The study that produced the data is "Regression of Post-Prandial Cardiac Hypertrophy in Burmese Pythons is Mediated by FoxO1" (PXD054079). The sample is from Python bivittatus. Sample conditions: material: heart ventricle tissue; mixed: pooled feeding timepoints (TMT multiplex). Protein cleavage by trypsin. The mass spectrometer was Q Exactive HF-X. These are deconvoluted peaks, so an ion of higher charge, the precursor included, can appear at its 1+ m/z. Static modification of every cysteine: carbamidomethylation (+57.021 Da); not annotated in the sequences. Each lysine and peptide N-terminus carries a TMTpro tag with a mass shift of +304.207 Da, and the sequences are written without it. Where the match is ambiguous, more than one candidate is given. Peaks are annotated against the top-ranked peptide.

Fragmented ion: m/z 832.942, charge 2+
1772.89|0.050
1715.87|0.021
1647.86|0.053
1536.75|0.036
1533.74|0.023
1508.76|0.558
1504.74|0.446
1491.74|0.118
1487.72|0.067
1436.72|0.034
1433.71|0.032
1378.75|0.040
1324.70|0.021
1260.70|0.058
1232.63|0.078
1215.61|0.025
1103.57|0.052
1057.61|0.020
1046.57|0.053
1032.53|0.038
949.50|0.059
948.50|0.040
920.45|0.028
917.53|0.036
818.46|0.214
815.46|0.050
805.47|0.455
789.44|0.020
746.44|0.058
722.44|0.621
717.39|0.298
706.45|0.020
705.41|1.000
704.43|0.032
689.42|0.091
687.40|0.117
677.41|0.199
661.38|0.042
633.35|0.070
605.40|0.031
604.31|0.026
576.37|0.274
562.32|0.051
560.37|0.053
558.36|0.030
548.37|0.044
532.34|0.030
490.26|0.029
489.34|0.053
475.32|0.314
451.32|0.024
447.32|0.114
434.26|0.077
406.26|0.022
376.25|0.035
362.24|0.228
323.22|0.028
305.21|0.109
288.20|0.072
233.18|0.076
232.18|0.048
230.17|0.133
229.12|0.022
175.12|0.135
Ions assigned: 175.12 = y1; 490.26 = y4; 604.31 = y5; 717.39 = y6; 1032.53 = y9; 1103.57 = y10; 434.26 = b1; 562.32 = b2; 633.35 = b3; 746.44 = b4; 948.50 = b6; 815.46 = b5-H2O; 406.26 = a1; 305.21 = intact tag
Suggested sequence: EQALSDLNSVER
Match probability: 0.90
Other candidates: none in contention
Modifications: only the fixed ones
Molecular formula: C63[13C]7H118N18[15N]2O26
Calculated mass: 1663.8702 Da
Matched intensity: 14%
Backbone bonds with an ion: 8 of 11
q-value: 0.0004
Protein match: Transforming acidic coiled-coil-containing protein 1 (TACC1, A0A9F5MTH2)
Measured neutral mass: 1663.869 Da